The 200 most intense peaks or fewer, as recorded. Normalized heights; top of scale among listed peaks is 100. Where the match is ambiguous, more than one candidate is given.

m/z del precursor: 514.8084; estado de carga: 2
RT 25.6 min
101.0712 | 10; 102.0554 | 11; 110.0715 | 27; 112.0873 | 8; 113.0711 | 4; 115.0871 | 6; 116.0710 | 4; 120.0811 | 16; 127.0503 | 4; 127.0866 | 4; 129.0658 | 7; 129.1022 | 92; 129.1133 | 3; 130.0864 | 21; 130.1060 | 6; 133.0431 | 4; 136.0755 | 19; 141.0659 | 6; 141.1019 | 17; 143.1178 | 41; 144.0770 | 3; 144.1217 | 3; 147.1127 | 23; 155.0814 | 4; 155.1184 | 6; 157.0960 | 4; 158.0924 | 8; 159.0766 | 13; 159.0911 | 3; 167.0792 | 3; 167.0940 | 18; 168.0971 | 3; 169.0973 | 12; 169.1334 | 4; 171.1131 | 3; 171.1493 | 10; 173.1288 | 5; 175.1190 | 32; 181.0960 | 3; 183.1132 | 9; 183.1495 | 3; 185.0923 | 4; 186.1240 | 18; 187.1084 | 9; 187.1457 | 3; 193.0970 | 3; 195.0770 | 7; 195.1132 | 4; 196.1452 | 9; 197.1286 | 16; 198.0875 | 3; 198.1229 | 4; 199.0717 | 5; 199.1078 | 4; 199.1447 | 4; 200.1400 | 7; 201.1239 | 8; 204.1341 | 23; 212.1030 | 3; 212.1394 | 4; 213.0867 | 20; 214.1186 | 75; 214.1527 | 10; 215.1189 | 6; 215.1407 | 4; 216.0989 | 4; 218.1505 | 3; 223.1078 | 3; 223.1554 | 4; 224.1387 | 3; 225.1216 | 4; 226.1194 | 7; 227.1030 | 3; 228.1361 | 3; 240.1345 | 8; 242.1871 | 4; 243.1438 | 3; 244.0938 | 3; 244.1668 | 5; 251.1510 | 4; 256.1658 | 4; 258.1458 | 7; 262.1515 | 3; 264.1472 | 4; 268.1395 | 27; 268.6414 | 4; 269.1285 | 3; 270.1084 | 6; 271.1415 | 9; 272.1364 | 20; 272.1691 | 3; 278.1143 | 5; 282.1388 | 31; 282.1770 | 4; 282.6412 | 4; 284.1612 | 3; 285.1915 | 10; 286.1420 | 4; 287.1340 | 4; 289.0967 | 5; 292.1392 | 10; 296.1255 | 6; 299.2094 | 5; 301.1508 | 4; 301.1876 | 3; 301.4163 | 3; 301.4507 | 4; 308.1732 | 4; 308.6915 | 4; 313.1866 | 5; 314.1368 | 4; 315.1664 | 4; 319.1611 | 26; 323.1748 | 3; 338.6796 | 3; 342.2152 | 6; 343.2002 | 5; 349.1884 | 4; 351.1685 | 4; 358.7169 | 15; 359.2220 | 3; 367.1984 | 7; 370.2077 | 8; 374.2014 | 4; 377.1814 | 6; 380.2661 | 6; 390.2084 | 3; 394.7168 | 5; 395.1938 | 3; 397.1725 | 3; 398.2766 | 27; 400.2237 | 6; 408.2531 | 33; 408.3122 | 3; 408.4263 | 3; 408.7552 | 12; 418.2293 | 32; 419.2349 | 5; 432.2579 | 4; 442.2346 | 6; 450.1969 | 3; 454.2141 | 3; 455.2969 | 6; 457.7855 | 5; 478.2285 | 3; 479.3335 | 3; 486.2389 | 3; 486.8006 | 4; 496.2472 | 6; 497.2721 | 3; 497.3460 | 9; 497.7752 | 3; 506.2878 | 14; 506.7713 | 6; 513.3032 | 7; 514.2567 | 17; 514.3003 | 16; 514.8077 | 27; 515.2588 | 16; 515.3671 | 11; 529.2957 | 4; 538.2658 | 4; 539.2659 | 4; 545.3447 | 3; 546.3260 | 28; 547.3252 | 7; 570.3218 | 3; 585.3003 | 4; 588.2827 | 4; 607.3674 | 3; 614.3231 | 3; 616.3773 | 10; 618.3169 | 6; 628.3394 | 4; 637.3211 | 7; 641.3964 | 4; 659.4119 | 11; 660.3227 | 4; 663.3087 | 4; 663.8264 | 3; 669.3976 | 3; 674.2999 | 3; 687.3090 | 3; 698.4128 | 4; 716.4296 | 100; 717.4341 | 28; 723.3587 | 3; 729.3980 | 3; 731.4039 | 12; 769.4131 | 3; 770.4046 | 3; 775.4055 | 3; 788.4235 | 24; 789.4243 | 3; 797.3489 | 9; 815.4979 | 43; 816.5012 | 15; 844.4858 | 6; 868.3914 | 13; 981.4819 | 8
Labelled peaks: y1-H2O = 129.1022, y1-NH3 = 130.0864, y1-H2O iso1 = 130.1060, y1 = 147.1127, a3 = 186.1240, b3 = 214.1186, int(GVV) = 256.1658, a4 = 285.1915, int(GIK) = 299.2094, y2-H2O = 301.1508, b4 = 313.1866, y2 = 319.1611, a5 = 342.2152, y6 2+ = 358.7169, y6 2+ iso1 = 359.2220, b5 = 370.2077, int(VGIK) = 398.2766, y7 2+ = 408.2531, y7 2+ iso1 = 408.7552, y3 = 418.2293, y3 iso1 = 419.2349, y8 2+ = 457.7855, int(IKVD(+57.02)) = 513.3032, precursor 2+ = 514.8077, y4-NH3 = 529.2957, y4 = 546.3260, y4 iso1 = 547.3252, y5-H2O = 641.3964, y5 = 659.4119, y6-H2O = 698.4128, y6 = 716.4296, y6 iso1 = 717.4341, y7 = 815.4979, y7 iso1 = 816.5012
Peptide call: GGVVGIKVD(+57.02)K
Probability: 0.75
Alternative assignments: another sequence or form (confidence 0.25)

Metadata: The sample derives from Equus caballus. Conditions of this sample: material: embryo (conceptus). Enzymatic digestion was performed using trypsin. The fragmentation method was HCD, and the measurements were made on Q Exactive HF.